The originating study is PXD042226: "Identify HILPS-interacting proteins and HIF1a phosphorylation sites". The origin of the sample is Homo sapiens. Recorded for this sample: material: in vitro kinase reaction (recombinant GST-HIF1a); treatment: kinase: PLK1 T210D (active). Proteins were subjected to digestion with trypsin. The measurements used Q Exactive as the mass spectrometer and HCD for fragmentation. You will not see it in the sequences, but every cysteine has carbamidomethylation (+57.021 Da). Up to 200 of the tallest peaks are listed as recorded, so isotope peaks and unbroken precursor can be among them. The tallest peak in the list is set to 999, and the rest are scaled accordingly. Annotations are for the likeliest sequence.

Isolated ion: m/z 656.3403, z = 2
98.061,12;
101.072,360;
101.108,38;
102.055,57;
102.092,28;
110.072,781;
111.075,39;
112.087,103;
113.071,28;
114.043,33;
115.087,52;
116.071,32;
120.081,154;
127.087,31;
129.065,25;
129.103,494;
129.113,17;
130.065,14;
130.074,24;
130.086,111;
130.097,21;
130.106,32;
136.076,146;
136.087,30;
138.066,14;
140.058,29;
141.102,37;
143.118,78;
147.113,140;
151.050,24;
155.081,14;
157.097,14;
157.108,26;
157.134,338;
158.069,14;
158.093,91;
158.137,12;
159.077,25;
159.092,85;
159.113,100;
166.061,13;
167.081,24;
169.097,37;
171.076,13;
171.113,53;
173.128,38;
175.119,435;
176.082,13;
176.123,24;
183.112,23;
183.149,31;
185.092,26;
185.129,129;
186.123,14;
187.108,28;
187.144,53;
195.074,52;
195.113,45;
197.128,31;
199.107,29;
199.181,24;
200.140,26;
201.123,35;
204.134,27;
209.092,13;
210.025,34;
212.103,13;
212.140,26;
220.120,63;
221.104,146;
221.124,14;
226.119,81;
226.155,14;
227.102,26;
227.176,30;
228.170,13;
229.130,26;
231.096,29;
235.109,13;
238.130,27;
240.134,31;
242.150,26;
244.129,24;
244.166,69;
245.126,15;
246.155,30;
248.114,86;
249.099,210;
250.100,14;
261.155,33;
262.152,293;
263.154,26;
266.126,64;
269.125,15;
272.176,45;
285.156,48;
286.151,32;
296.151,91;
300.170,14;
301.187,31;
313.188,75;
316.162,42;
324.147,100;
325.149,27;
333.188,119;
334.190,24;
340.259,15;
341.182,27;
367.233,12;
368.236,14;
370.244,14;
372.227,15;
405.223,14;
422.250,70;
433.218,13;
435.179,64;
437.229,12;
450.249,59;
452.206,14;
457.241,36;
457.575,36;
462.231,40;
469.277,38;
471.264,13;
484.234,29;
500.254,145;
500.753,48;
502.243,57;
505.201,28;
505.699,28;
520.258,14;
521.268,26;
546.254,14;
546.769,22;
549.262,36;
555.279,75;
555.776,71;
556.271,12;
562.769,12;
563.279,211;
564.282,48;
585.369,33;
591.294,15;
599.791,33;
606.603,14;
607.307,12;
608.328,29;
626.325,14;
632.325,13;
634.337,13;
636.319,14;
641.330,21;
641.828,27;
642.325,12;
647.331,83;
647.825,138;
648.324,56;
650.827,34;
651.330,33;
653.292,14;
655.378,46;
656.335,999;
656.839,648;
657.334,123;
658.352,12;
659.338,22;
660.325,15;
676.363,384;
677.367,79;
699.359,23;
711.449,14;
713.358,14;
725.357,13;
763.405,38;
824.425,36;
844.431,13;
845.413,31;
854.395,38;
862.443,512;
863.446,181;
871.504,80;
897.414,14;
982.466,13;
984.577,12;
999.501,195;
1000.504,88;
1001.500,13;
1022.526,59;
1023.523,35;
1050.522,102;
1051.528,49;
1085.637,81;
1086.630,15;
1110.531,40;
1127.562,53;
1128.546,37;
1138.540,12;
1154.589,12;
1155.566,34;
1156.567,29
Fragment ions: y(1) 175.119, y(2) 246.155, y(3) 333.188, y(4) 462.231, y(5) 563.279, y(6) 676.363, y(7) 862.443, y(8) 999.501, y(8)(2+) 500.254, y(9) 1127.562, b(2) 185.129, b(3) 313.188, b(4) 450.249, y(1)-18 157.108, y(1)-17 158.093, y(2)-17 229.130, y(3)-17 316.162, y(5)-17 546.254, y(6)-18 658.352, y(6)-17 659.338, y(7)-18 844.431, y(7)-17 845.413, y(8)-17 982.466, y(9)-17 1110.531, y(9)-18(2+) 555.279, b(4)-17 433.218, a(2) 157.134, a(4) 422.250, precursor-17(2+) 647.825, internal-SA 159.077, internal-TE 231.096, internal-QH-28 238.130, internal-IQ 242.150, internal-QH 266.126, internal-WL-28 272.176, internal-HW-28 296.151, internal-WL 300.170, internal-HW 324.147, internal-HWL 437.229, internal-QHW 452.206, imm Q 101.072, imm E 102.055, imm H 110.072, imm R-17 112.087, imm R 129.113, imm W 159.092, imm H isotope 111.075, a(2) isotope 158.137, y(1) isotope 176.123, internal-HW isotope 325.149, y(3) isotope 334.190, y(8)(2+) isotope 500.753, y(9)-18(2+) isotope 555.776, y(5) isotope 564.282, precursor-17(2+) isotope 648.324, y(6) isotope 677.367, y(7) isotope 863.446, y(8) isotope 1000.504, y(8) 2nd isotope 1001.500
Peptide: AIQHWLTESAR (90%)
Mods: none; Chemical formula: C58H90N18O17; Calculated mass: 1310.6731 Da; Precursor mass error: -5.4 ppm; Explained intensity: 45%; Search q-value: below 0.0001; Source protein: DNA-directed RNA polymerase, mitochondrial (POLRMT, O00411); Taxon: Homo sapiens; Neutral mass: 1310.666 Da